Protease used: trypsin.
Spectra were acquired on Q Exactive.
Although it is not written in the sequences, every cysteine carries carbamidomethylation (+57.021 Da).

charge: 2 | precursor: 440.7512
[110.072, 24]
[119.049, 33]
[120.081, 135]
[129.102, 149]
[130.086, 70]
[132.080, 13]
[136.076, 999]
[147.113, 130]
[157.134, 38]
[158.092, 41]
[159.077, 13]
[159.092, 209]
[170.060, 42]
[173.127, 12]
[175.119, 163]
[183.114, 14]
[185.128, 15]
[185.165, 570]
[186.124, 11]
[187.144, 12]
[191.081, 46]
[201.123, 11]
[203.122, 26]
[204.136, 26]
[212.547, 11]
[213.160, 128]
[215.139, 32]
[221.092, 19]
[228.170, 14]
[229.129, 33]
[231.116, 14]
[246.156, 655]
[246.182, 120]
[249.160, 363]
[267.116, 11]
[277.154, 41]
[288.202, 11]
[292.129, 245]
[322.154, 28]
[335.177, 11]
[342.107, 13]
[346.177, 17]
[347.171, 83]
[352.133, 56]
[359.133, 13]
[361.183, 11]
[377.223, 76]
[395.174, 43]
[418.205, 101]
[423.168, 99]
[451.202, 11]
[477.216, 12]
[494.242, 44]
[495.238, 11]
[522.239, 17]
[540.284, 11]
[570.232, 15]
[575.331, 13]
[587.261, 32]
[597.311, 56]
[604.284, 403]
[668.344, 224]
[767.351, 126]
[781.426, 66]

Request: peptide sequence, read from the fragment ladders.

The 2+ precursor at m/z 440.7512 corresponds to a neutral mass of 879.488 Da.

We read the y series from the C-terminus, starting from water plus a proton (19.018):
y1 147.113: +128.095 = K
y2 246.182: +99.069 = V
y3 377.223: +131.041 = M
y4 540.284: +163.061 = Y
y5 597.311: +57.027 = G
y6 668.344: +71.033 = A
y7 781.426: +113.082 = L/I
Interval from the last y ion to the full peptide (MH+): 99.07 = V

Peptide match VLAGYMVK; calc. mass 879.489 Da. These steps cannot tell L from I.

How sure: secure
Fragment matches: immonium Y (136.076) | a2 (185.165) | int(AGY) (292.129) | y6 (668.344) | y1-H2O (129.102) | y1 (147.113) | b2 (213.160) | y2 (246.182) | int(AGYM) (423.168) | y3 (377.223) | y1-NH3 (130.086) | y7 (781.426) | int(GYM) (352.133) | y5 (597.311) | int(LA-CO) (157.134) | int(MV-CO) (203.122) | int(GY) (221.092) | int(LA) (185.128) | y2-H2O (228.170) | int(MV) (231.116) | y4 (540.284) | int(GYMV) (451.202)